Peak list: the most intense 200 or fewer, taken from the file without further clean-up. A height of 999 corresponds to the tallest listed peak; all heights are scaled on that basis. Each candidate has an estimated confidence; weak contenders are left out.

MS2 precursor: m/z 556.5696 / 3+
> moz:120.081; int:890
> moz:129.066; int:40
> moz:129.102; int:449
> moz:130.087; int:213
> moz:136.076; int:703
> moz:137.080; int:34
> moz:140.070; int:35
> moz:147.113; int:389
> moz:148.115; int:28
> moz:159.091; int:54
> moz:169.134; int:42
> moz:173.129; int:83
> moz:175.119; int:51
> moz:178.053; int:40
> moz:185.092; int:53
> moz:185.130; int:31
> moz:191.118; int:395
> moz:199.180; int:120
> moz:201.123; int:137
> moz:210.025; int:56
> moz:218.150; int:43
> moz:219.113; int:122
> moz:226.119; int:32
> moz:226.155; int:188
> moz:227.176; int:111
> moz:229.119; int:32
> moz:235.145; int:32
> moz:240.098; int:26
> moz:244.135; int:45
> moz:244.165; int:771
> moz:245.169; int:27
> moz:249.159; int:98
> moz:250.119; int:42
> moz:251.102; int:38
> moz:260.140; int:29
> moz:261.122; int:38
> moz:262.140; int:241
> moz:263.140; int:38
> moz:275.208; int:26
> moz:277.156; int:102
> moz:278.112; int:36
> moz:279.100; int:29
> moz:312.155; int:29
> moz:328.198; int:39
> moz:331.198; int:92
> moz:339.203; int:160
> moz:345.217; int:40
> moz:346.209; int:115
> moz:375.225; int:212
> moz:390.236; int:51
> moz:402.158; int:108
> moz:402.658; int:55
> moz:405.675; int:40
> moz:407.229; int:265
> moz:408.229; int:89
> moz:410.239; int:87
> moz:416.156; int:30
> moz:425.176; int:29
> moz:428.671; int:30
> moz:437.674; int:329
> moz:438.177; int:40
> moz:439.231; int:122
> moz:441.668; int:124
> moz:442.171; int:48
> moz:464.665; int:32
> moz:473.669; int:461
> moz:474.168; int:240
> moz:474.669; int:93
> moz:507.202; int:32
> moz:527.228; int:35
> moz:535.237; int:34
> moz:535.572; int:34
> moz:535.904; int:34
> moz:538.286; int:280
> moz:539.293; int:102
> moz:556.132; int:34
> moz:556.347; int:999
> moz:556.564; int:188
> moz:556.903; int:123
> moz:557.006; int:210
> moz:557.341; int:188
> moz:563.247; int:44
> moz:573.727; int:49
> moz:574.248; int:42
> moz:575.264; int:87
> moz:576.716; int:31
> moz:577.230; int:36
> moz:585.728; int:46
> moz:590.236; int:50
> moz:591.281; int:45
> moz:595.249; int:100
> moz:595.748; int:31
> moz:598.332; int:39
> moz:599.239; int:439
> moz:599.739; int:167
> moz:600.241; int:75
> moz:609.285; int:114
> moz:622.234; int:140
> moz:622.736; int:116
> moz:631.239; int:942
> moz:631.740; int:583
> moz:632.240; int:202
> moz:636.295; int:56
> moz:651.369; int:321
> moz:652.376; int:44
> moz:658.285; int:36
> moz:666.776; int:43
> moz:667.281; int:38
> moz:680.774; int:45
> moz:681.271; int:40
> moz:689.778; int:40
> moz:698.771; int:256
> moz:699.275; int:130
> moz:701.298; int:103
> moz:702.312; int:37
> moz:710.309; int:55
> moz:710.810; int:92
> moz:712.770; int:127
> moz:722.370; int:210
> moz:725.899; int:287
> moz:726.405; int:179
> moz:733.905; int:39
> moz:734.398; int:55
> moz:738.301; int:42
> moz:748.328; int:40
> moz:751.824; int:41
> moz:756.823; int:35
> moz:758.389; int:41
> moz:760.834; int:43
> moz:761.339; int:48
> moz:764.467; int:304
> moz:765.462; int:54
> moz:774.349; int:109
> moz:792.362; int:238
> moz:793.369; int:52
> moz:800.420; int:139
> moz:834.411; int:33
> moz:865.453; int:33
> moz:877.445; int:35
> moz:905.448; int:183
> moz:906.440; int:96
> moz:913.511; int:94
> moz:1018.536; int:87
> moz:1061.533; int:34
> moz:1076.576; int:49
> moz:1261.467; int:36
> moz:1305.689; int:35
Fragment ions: 120.081 imm(F), 129.102 y1-H2O, 130.087 y1-NH3, 136.076 imm(Y), 137.080 imm(Y) M+1, 147.113 y1, 148.115 y1 M+1, 185.092 b2-CH4SO, 226.155 y2-H2O, 244.165 y2, 245.169 y2 M+1, 407.229 y3, 408.229 y3 M+1, 527.228 y9-H2O^2, 535.237 p-CH4SO^3, 535.572 p-CH4SO^3 M+1, 535.904 p-CH4SO^3 M+2, 591.281 y5-H2O, 609.285 y5, 658.285 y11-NH3^2, 701.298 y12-H2O^2, 710.309 y12^2, 710.810 y12^2 M+1, 722.370 y6, 751.824 y13-H2O^2, 760.834 y13^2, 761.339 y13^2 M+1, 1261.467 b11
Top hit: M(+15.99)TSNFPVDLSDYPK + a calcium ion in place of two protons (+37.947 Da) (site open)
Certainty: 90%
Source protein: Apolipoprotein B-100 (APOB, P04114)
Species: Homo sapiens
Neutral mass: 1666.687 Da

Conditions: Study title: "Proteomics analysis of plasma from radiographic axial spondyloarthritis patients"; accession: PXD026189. The sample analysed here came from Homo sapiens. The sample: material: depleted plasma; treatment: adalimumab; clinical group: axial spondyloarthritis, responder. The peptides come from proteins digested with trypsin. Instrument = Q Exactive HF.